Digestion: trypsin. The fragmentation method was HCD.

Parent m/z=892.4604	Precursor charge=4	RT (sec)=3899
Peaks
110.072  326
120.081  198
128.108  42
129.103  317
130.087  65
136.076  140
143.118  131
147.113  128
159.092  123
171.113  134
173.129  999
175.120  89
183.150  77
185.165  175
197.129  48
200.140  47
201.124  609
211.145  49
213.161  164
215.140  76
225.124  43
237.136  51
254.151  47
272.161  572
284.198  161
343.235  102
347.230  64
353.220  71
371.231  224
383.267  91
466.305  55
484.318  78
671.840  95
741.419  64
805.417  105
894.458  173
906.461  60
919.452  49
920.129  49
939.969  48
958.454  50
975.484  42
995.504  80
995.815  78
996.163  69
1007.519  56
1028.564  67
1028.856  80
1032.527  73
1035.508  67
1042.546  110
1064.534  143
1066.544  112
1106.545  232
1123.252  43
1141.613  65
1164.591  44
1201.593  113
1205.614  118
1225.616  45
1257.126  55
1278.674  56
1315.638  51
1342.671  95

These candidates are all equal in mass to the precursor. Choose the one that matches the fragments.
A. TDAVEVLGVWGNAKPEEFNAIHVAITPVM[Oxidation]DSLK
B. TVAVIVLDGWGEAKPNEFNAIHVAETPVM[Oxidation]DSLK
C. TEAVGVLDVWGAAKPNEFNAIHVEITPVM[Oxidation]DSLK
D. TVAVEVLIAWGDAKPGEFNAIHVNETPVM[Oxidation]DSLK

The answer is B, TVAVIVLDGWGEAKPNEFNAIHVAETPVM[Oxidation]DSLK.

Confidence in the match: very strong
Peak identities: 110.072 -> imm H | 120.081 -> imm F | 129.103 -> y1-H2O | 130.087 -> y1-NH3 | 143.118 -> internal VA-CO | 147.113 -> y1 | 159.092 -> imm W | 171.113 -> internal VA | 173.129 -> a2 | 185.165 -> internal VI-CO | 197.129 -> internal PV | 200.140 -> internal AK | 201.124 -> b2 | 213.161 -> internal VI | 237.136 -> internal HV | 254.151 -> b3-H2O | 272.161 -> b3 | 284.198 -> internal AVI | 343.235 -> a4 | 347.230 -> y3 | 353.220 -> b4-H2O | 371.231 -> b4 | 383.267 -> internal VAVI | 466.305 -> b5-H2O | 484.318 -> b5 | 671.840 -> y12²⁺ | 741.419 -> y7-CH4SO | 805.417 -> y7 | 894.458 -> y16²⁺ | 906.461 -> y8 | 919.452 -> y25³⁺ | 1032.527 -> y19-CH4SO²⁺ | 1035.508 -> y9 | 1042.546 -> y10-CH4SO | 1064.534 -> y19²⁺ | 1106.545 -> y10 | 1141.613 -> y11-CH4SO | 1205.614 -> y11 | 1257.126 -> y23²⁺ | 1278.674 -> y12-CH4SO | 1342.671 -> y12